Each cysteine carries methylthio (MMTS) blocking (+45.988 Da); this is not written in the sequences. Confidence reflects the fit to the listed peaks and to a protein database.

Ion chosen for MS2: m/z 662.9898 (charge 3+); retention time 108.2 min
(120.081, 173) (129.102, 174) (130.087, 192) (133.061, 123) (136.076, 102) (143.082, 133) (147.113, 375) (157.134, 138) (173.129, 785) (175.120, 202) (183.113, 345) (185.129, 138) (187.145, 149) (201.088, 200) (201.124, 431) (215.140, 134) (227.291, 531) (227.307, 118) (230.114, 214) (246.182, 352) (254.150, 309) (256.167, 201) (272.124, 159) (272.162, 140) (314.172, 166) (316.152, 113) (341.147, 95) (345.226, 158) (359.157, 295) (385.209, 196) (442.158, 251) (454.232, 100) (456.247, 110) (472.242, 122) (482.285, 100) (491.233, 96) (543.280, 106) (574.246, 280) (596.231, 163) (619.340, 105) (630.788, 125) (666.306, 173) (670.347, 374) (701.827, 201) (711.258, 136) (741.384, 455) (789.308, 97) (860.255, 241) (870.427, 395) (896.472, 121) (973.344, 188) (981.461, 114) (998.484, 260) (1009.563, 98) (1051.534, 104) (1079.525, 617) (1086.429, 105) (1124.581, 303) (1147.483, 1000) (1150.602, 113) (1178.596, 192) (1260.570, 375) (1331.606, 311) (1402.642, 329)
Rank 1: ISAAEIAAICQEAGMHAVR [near certain]
Elemental formula: C82H139N25O26S3 | Calculated monoisotopic mass: 1985.9485 Da | Precursor error: -0.5 ppm | Intensity explained: 61% | Cleavages seen: 14 of 18 | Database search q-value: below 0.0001 | Residues the ladder does not order: I1-S2, A4-E5, G14-M15, A17-V18
Ions assigned:
m/z 143.082: int. AA
m/z 157.134: int. IA-CO
m/z 173.129: a2
m/z 175.120: y1
m/z 183.113: b2-H2O
m/z 185.129: int. IA
m/z 201.088: int. AE
m/z 201.124: b2
m/z 230.114: int. SAA
m/z 254.150: b3-H2O
m/z 256.167: int. IAA
m/z 272.124: int. AAE
m/z 272.162: b3
m/z 314.172: int. AEI
m/z 345.226: y3
m/z 359.157: int. SAAE
m/z 385.209: int. AAEI
m/z 454.232: b5-H2O
m/z 472.242: b5
m/z 482.285: y4
m/z 491.233: y9-NH3++
m/z 574.246: y10++
m/z 630.788: y11++
m/z 666.306: y12++
m/z 670.347: y6
m/z 701.827: y13++
m/z 741.384: y7
m/z 870.427: y8
m/z 981.461: y9-NH3
m/z 998.484: y9
m/z 1147.483: y10
m/z 1260.570: y11
m/z 1331.606: y12
m/z 1402.642: y13

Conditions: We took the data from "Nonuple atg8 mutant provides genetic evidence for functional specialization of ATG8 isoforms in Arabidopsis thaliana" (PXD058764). Organism(s): Arabidopsis thaliana. Experimental condition: strain: Col-0; material: seedlings, 7-day-old; extract: streptavidin pull-down of biotinylated proteins, on-bead trypsin digest. Enzymatic digestion was performed using trypsin. The mass spectrometer used was Orbitrap Exploris 480, with HCD as the fragmentation method.